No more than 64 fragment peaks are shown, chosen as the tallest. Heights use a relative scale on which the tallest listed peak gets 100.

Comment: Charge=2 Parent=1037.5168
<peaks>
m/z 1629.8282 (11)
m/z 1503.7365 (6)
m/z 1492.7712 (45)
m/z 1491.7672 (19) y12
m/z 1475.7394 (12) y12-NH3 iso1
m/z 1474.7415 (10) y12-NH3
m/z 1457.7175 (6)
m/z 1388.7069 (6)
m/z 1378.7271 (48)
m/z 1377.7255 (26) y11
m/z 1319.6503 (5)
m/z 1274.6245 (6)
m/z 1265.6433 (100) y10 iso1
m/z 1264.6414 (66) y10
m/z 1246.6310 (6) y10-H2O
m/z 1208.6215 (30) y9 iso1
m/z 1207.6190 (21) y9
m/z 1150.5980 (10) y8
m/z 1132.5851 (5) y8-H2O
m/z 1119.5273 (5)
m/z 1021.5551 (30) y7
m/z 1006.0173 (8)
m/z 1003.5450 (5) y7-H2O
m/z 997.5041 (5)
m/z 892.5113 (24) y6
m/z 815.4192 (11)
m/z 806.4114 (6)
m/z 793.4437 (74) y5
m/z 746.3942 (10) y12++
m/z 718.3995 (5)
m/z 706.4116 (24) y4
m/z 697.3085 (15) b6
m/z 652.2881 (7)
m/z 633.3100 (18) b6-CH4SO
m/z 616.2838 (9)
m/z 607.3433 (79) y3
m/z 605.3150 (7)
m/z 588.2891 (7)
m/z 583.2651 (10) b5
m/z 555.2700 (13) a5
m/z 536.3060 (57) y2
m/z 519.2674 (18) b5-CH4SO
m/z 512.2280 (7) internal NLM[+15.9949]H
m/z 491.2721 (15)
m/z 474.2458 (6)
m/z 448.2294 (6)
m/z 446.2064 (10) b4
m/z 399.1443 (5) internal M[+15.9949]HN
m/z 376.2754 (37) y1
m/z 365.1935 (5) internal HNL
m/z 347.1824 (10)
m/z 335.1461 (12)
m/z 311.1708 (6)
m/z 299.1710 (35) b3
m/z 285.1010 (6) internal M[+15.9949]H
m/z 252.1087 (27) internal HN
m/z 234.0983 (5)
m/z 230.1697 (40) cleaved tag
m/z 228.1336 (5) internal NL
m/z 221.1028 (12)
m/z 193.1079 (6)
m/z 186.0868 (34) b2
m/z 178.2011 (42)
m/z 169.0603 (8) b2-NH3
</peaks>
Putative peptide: ANLM[+15.9949]HNLGGEEVSVAC[+57.0215]K[+229.1629]
Match confidence: 99%
Lower-ranked matches: none close
Elemental formula: C83[13C]4H145N24[15N]O29S2
Theoretical neutral mass: 2073.0186 Da
Error: +0.2 ppm
Explained intensity: 74%
Organism: Mus musculus
Order taken from the database: A1-N2

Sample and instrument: Organism of origin: Mus musculus. Conditions of this sample: run type: fraction series; material: liver; genotype: Hlcs floxed; time: 24 h fasted; tmt mix: eGFP-injected control and iCre-injected Hlcs liver knockout; fraction: 24. The digest was prepared with trypsin. Mass spectrometer Orbitrap Fusion Lumos, fragmentation HCD.